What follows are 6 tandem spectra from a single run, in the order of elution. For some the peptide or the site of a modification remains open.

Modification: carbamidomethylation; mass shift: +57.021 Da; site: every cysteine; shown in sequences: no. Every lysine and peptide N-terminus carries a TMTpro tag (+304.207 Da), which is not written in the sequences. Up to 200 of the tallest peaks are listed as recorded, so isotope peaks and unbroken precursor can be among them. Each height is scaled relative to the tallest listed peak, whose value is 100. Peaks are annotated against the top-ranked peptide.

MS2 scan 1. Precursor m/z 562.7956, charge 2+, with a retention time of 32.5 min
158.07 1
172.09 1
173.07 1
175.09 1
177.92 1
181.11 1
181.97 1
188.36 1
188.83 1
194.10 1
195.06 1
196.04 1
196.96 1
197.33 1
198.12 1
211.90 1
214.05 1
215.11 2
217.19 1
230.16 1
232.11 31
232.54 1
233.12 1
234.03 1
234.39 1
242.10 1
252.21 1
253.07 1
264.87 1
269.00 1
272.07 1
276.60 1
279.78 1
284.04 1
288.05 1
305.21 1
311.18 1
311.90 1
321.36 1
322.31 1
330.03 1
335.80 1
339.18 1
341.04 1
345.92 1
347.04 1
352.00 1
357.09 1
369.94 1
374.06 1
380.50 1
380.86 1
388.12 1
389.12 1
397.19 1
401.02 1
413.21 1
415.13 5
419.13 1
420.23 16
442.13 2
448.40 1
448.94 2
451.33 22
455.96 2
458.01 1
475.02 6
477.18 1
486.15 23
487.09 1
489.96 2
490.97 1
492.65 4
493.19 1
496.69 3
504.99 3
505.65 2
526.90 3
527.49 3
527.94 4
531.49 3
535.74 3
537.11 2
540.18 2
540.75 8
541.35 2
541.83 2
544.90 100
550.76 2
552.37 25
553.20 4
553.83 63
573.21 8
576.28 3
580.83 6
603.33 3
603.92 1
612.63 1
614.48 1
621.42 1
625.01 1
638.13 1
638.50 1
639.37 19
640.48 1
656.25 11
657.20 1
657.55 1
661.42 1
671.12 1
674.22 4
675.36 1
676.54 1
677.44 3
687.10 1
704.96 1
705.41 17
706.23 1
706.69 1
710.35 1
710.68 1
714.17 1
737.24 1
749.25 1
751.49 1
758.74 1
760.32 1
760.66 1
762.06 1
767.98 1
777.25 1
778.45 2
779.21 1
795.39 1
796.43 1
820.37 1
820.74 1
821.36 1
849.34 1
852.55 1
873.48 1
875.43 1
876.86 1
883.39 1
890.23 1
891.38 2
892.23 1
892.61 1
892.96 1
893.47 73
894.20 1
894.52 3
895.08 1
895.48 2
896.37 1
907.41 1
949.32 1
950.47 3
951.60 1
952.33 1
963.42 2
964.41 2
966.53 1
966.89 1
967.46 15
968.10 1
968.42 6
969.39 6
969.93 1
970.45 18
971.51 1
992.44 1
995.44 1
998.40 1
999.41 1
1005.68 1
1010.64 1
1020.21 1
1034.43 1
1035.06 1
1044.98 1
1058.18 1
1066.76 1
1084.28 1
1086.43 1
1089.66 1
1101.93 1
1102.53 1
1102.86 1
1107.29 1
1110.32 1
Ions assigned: y2 +GR 232.11, y7 705.41, b1 +D 420.23, b3 +GV 576.28, b4 +T 677.44, b6 +TD 893.47, b7 +G 950.47, y2-NH3 215.11, precursor-H2O++ 553.83, y7 isotope 706.23, b7 isotope 951.60
Best match: DGVTTDGR
Chance of being right: 85%
Lower-ranked matches: none found

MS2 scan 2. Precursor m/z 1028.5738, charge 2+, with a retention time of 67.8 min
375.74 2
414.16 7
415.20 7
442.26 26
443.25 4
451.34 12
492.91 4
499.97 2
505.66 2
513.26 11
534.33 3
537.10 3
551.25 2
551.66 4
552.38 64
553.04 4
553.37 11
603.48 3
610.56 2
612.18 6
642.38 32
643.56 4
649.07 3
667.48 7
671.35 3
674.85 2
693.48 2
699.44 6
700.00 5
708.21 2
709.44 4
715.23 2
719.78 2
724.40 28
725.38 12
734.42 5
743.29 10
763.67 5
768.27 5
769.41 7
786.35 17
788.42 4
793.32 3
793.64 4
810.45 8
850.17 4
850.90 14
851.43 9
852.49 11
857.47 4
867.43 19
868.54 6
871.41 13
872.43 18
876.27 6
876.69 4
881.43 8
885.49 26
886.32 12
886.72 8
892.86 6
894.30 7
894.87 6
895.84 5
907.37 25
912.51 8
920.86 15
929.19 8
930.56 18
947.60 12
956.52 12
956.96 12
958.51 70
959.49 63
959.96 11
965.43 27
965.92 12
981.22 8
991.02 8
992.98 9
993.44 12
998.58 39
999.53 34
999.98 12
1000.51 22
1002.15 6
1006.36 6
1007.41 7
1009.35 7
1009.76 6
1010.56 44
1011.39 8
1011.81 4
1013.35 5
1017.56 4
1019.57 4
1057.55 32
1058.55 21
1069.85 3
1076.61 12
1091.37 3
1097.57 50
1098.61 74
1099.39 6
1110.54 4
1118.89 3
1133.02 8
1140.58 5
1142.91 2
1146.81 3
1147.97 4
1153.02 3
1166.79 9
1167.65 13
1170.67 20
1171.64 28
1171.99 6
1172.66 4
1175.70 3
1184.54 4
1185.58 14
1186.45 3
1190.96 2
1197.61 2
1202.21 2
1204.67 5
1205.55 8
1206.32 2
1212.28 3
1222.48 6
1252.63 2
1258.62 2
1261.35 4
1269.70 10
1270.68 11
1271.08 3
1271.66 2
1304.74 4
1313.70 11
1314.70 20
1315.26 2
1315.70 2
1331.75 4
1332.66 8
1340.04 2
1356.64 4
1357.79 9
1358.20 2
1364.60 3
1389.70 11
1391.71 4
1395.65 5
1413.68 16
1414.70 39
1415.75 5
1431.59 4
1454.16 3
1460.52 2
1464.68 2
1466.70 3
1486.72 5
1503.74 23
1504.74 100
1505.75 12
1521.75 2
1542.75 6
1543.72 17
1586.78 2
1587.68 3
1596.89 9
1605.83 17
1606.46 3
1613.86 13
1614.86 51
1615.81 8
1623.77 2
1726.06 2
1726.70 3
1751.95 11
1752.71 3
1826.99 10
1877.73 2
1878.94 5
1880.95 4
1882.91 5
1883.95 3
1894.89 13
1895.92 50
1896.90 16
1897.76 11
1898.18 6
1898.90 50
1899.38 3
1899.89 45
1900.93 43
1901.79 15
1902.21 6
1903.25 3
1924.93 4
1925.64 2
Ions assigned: no assignments
Best match: unidentified

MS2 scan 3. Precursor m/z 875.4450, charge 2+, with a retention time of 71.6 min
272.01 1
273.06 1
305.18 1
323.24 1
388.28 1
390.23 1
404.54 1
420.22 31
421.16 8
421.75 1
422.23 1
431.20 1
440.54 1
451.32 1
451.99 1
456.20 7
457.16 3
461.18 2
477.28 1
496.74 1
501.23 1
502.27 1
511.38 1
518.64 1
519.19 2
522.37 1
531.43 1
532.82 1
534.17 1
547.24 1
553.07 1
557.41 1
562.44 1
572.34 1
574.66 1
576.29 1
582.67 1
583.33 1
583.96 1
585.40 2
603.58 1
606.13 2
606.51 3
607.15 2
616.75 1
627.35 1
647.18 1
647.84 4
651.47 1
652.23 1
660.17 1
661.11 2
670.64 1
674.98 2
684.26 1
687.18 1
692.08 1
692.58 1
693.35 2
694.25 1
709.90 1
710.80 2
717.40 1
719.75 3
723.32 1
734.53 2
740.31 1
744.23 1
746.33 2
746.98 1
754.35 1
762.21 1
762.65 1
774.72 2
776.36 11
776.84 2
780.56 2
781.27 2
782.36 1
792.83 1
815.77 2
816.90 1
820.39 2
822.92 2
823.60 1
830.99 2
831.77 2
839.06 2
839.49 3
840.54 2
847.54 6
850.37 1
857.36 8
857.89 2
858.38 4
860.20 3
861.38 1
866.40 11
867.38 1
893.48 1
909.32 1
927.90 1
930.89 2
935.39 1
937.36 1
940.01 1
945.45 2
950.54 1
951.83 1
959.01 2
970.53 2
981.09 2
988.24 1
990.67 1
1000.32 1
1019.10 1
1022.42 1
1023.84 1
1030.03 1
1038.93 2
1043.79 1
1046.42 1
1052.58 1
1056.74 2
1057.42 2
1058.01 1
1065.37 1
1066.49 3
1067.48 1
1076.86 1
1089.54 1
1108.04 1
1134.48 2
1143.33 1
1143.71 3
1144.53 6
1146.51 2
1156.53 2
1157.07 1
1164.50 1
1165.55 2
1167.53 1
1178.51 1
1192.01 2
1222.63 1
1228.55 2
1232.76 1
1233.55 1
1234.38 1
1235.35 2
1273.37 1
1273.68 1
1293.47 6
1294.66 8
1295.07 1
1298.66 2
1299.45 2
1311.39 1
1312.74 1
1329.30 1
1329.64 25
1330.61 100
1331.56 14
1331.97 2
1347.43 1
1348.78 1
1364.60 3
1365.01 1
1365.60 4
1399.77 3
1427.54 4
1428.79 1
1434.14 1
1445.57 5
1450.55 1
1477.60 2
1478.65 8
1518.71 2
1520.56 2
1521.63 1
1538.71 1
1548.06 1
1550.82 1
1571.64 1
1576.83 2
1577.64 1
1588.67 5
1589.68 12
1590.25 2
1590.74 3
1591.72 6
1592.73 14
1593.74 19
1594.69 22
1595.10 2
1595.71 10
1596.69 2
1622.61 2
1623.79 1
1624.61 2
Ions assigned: no assignments
Best match: not identified

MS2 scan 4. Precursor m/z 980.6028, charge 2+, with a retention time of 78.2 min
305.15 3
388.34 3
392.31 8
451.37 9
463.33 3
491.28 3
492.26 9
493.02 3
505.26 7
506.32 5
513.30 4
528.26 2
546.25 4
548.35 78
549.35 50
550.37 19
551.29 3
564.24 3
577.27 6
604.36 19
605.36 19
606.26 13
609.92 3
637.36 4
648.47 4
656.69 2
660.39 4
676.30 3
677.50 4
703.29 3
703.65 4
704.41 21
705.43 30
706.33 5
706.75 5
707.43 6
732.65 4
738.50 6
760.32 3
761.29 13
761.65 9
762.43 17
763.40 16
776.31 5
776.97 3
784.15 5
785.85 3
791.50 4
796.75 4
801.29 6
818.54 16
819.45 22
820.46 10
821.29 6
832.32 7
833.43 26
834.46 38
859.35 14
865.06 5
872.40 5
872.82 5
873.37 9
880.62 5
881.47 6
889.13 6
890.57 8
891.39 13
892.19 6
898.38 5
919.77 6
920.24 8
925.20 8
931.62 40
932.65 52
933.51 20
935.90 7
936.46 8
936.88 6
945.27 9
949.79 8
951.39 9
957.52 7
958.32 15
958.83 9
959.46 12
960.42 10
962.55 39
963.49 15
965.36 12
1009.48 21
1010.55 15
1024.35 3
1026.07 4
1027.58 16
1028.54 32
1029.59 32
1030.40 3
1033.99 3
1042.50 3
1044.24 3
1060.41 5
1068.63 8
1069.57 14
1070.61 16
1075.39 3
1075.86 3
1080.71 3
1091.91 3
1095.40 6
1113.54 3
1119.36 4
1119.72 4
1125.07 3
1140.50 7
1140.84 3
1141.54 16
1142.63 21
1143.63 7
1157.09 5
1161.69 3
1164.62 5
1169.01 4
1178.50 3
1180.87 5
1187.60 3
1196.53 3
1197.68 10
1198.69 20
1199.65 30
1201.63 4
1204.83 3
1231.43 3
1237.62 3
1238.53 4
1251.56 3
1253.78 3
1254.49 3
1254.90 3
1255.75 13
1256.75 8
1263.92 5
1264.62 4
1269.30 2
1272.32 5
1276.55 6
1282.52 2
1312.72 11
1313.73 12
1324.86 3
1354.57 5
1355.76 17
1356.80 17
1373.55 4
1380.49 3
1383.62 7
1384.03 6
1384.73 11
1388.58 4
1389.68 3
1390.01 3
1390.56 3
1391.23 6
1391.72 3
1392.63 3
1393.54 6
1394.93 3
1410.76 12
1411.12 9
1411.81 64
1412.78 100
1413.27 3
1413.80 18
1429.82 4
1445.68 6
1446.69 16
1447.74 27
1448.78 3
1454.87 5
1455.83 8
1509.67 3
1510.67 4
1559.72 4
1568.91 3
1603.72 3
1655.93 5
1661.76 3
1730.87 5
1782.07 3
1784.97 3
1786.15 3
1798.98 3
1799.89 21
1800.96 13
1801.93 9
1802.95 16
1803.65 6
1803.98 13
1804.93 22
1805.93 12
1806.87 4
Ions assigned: no assignments
Best match: not identified

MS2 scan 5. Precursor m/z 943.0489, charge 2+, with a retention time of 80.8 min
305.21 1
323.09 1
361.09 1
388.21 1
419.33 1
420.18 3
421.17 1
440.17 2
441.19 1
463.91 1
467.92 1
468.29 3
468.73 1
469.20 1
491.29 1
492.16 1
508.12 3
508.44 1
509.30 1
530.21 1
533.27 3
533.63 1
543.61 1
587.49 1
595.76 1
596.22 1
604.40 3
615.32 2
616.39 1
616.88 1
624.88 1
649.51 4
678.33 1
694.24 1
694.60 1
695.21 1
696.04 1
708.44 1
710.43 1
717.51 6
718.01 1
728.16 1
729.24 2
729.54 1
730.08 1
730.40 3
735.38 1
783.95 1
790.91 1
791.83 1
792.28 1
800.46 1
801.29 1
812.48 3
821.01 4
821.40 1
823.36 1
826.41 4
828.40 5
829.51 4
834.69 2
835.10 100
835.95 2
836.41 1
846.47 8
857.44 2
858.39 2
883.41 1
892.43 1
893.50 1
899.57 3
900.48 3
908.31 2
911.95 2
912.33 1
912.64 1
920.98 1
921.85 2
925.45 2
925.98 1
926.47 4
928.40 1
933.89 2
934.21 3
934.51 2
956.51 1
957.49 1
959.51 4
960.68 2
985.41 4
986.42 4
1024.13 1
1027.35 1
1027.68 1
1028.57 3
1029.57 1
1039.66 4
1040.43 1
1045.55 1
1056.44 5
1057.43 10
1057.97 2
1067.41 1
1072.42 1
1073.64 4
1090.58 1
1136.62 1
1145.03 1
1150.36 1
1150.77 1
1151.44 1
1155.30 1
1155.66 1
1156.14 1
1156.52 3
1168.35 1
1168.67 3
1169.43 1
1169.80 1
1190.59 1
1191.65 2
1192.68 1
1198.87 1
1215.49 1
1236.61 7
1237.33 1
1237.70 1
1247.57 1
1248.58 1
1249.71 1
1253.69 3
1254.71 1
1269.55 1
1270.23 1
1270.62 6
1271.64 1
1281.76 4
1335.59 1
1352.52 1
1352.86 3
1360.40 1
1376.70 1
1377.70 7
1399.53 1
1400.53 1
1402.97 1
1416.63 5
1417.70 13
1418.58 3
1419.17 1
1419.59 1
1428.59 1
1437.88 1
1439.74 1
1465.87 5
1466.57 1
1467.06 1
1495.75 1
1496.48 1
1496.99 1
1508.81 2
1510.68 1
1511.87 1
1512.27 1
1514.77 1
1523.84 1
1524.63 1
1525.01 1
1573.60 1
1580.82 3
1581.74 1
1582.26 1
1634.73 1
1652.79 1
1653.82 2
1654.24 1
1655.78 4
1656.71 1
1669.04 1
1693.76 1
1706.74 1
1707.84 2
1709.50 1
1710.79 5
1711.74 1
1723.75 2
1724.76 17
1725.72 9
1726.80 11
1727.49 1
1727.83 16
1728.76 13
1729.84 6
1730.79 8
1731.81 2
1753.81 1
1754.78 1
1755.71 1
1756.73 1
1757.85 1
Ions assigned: no assignments
Best match: no peptide assigned

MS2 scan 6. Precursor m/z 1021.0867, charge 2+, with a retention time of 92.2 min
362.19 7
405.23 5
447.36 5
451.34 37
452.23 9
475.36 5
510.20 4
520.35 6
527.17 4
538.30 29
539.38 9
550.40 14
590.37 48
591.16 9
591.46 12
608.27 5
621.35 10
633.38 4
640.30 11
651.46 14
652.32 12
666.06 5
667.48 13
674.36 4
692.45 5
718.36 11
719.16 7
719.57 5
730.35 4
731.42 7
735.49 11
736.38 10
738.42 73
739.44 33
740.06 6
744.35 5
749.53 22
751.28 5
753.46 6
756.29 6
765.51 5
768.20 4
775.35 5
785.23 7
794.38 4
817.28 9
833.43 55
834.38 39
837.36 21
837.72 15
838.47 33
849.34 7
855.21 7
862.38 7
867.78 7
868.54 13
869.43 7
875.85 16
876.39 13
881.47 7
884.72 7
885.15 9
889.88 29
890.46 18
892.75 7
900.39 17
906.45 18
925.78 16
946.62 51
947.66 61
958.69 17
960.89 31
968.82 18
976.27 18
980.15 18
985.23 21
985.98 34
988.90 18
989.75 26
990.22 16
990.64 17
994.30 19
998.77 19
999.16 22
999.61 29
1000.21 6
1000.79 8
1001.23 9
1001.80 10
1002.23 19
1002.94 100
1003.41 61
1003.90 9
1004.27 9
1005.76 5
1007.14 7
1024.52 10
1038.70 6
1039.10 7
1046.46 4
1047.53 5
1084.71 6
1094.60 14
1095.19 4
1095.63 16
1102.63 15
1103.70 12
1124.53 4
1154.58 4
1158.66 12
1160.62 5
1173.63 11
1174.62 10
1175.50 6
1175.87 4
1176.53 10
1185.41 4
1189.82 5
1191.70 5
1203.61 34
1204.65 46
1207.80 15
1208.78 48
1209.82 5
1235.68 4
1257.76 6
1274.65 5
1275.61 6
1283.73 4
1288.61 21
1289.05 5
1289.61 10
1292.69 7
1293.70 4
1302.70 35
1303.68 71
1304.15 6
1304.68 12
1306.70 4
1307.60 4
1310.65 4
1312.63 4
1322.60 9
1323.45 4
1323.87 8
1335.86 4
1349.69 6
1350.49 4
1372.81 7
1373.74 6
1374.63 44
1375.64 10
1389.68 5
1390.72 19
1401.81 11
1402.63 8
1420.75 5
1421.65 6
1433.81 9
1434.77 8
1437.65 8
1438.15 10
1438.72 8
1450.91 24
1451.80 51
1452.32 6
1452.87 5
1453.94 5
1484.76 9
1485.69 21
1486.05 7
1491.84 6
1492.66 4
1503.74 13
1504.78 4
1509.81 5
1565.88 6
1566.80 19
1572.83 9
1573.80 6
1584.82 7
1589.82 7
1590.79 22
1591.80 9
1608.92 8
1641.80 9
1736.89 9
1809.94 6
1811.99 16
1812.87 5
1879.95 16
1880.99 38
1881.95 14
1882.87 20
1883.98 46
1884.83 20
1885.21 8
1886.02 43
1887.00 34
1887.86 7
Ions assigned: no assignments
Best match: unidentified

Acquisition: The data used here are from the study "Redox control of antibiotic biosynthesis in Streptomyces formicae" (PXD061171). Organism(s): Streptomyces formicae. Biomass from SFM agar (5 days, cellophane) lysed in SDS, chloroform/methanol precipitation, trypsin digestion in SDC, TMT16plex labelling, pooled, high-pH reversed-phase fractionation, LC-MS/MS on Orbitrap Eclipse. Proteolytic enzyme: trypsin. Instrument used: Orbitrap Eclipse. Fragmentation used: CID. Fragments were measured at unit resolution, so match them within 0.5 m/z.